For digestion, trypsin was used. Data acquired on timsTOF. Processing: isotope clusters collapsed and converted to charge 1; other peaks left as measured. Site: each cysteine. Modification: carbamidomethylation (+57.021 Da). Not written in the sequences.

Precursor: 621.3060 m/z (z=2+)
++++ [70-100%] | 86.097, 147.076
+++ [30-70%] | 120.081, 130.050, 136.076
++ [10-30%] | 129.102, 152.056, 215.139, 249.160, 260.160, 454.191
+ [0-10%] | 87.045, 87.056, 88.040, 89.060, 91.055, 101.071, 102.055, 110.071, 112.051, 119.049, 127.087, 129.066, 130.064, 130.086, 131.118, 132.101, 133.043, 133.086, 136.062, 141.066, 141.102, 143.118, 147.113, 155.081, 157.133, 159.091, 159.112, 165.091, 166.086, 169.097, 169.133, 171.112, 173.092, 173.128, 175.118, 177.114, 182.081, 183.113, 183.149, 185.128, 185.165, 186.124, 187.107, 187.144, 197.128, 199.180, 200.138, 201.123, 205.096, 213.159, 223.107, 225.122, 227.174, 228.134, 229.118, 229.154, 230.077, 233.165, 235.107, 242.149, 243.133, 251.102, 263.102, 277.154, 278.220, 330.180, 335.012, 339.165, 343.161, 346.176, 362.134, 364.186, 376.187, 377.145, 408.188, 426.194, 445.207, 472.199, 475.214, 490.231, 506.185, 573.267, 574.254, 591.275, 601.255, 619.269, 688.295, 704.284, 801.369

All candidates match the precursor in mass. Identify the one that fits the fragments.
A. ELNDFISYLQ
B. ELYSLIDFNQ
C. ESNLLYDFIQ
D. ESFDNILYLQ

A fits best. The matched b and y ions number 5 for A, 3 for B, 2 for C and 2 for D.

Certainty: 98%
Labelled peaks:
86.097: immonium L/I
147.076: y1
130.050: y1-NH3
136.076: immonium Y
120.081: immonium F
260.160: y2
454.191: b4-H2O
249.160: internal YL-CO
215.139: a2
251.102: internal SY
101.071: immonium Q
243.133: b2
377.145: internal NDF
102.055: a1
472.199: b4
601.255: b5-H2O
201.123: internal IS
364.186: internal ISY
339.165: b3-H2O
230.077: internal ND
225.122: b2-H2O
235.107: internal DF-CO
173.128: internal IS-CO
223.107: internal SY-CO
343.161: internal LND
228.134: internal LN
263.102: internal DF
277.154: internal YL
200.138: internal LN-CO
87.056: immonium N
242.149: y2-H2O
619.269: b5
490.231: internal LNDF
183.113: internal IS-H2O
129.066: y1-H2O
591.275: a5
346.176: internal ISY-H2O
376.187: internal DFI
801.369: b7-H2O
88.040: immonium D